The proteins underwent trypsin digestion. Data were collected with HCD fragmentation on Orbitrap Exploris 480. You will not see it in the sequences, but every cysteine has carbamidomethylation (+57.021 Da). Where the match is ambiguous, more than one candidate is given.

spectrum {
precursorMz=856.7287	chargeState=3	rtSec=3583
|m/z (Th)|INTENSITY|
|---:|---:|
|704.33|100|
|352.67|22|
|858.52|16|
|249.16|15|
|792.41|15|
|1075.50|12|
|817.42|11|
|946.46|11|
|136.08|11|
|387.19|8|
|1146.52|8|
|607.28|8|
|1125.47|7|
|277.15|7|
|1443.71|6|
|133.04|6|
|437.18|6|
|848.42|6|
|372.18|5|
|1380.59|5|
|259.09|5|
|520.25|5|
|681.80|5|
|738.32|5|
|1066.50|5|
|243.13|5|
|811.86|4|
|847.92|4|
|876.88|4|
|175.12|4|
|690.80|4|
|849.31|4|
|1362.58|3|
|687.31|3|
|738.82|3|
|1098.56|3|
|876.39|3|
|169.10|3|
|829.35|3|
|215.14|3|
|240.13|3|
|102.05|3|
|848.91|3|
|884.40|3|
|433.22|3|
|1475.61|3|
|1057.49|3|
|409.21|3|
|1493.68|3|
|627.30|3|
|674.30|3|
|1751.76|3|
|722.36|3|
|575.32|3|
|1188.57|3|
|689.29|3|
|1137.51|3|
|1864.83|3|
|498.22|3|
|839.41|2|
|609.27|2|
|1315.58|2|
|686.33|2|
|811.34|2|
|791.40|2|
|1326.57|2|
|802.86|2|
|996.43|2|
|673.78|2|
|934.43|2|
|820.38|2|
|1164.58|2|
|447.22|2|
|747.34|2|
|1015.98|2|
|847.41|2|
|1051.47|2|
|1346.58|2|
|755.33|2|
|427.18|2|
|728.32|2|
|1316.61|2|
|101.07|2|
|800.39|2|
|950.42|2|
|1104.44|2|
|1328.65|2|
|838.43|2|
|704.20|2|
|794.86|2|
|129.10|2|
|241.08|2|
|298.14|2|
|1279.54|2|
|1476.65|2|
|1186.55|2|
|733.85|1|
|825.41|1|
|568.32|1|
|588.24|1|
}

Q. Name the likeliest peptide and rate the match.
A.
1) LYCTYTGHEPGTIEELPSSGSNR (99%)

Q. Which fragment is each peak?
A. immonium E = 102.05 | immonium C(cam) = 133.04 | immonium Y = 136.08 | y1 = 175.12 | int. TI = 215.14 | int. EE-H2O = 241.08 | int. IE = 243.13 | a2 = 249.16 | int. EE = 259.09 | b2 = 277.15 | y7++ = 352.67 | int. IEE = 372.18 | y8++ = 409.21 | y4 = 433.22 | b3 = 437.18 | y5 = 520.25 | y6 = 607.28 | int. PGTIEE = 627.30 | b12-H2O++ = 681.80 | y7-H2O = 686.33 | y7-NH3 = 687.31 | b12++ = 690.80 | y7 = 704.33 | y14++ = 722.36 | b13-H2O++ = 738.32 | b13++ = 747.34 | y8-NH3 = 800.39 | b14-H2O++ = 802.86 | b14++ = 811.86 | y8 = 817.42 | b15++ = 876.39 | y18++ = 934.43 | y9 = 946.46 | b8 = 996.43 | y19++ = 1015.98 | y10-H2O = 1057.49 | y20++ = 1066.50 | y10 = 1075.50 | b9 = 1125.47 | y21-H2O++ = 1137.51 | y21++ = 1146.52 | y11 = 1188.57 | b11 = 1279.54 | y13-H2O = 1328.65 | b12-H2O = 1362.58 | b12 = 1380.59 | y14 = 1443.71 | b13 = 1493.68 | b15 = 1751.76 | b16 = 1864.83

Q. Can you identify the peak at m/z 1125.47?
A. The ion b9 gives the peak at m/z 1125.47; it corresponds to the first 9 residues (LYCTYTGHE), charge 1+.

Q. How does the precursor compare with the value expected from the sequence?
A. Computed m/z 856.7272, giving +1.7 ppm error.

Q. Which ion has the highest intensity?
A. m/z 704.33 is due to y7, that is, the last 7 residues (PSSGSNR), charge 1+.

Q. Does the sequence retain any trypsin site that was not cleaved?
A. None present.